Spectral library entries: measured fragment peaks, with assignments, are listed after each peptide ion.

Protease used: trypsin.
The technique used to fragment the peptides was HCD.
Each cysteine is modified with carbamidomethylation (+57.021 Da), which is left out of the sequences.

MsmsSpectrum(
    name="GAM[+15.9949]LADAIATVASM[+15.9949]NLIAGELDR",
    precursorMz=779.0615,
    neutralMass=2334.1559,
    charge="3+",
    mz_array=np.array([1305.624, 1304.579, 1277.641, 1235.608, 1178.578, 1170.613, 1107.535, 1083.570, 1000.537, 979.509, 960.468, 948.011, 932.420, 913.439, 857.415, 849.426, 845.439, 817.396, 801.310, 773.416, 759.376, 755.399, 745.385, 717.339, 712.400, 682.381, 660.329, 646.292, 595.351, 589.297, 571.309, 498.759, 460.225, 458.223, 448.280, 432.227, 403.230, 401.206, 396.224, 371.194, 341.181, 335.192, 334.143, 332.163, 314.169, 300.154, 288.203, 276.101, 273.120, 263.103, 258.109, 248.160, 242.149, 235.107, 229.119, 201.123, 201.087, 197.128, 175.119, 173.128, 173.092, 169.133, 155.081, 147.112]),
    intensity_array=np.array([0.22, 0.18, 0.11, 0.10, 0.30, 0.25, 0.36, 0.21, 0.41, 0.22, 0.29, 0.10, 0.08, 0.07, 0.36, 0.12, 0.34, 0.08, 0.07, 0.90, 0.26, 0.08, 0.07, 0.07, 0.08, 0.27, 1.00, 0.26, 0.10, 0.46, 0.09, 0.07, 0.12, 0.08, 0.12, 0.10, 0.07, 0.07, 0.09, 0.06, 0.11, 0.24, 0.07, 0.07, 0.07, 0.06, 0.12, 0.35, 0.06, 0.11, 0.07, 0.06, 0.06, 0.06, 0.09, 0.34, 0.28, 0.06, 0.39, 0.08, 0.21, 0.06, 0.07, 0.11]),
    assignment=["y12", "", "", "", "", "y11-64", "", "b12-18", "y9", "", "", "", "", "b10-18", "", "", "y16(2+)", "", "", "y7", "b8", "y7-18", "", "", "", "", "y6", "b7", "", "y5", "", "", "b5", "", "", "a5", "y3", "", "b5-64", "internal-LADA", "", "", "", "internal-AM[+15.9949]L", "", "internal-LAD", "", "b3", "y2-17", "", "internal-ADA", "", "internal-IAG", "", "internal-LD", "internal-TV", "", "", "y1", "internal-TV-28", "internal-AT", "", "internal-AT-18", ""]
)
Est. probability: 0.99